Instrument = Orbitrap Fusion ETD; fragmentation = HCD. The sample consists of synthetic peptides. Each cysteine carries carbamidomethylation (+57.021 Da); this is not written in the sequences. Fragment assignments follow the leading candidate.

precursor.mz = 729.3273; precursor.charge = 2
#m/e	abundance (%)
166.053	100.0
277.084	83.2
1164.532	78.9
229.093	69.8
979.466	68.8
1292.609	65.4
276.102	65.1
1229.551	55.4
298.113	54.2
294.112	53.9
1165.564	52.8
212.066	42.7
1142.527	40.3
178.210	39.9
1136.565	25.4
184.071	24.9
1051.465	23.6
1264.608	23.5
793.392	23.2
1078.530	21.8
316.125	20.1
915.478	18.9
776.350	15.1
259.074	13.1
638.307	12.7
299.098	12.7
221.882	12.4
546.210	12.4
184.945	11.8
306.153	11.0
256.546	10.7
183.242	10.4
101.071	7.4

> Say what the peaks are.
166.053: y(1) +M[Oxidation], 294.112: y(2) +Q, 793.392: y(6), 979.466: y(7) +W, 1142.527: y(8) +Y, 1229.551: y(9) +S, 229.093: b(2) +NN, 316.125: b(3) +S, 1051.465: b(8), 1164.532: b(9) +L, 1292.609: b(10) +Q, 276.102: y(2)-H2O, 277.084: y(2)-NH3, 1078.530: y(8)-CH4SO, 1165.564: y(9)-CH4SO, 212.066: b(2)-NH3, 298.113: b(3)-H2O, 299.098: b(3)-NH3, 1264.608: a(10), 101.071: imm Q

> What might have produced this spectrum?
{"NNSYWRETLQM[Oxidation]": "very high"}

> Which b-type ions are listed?
b2, b3, b8, b9 and b10.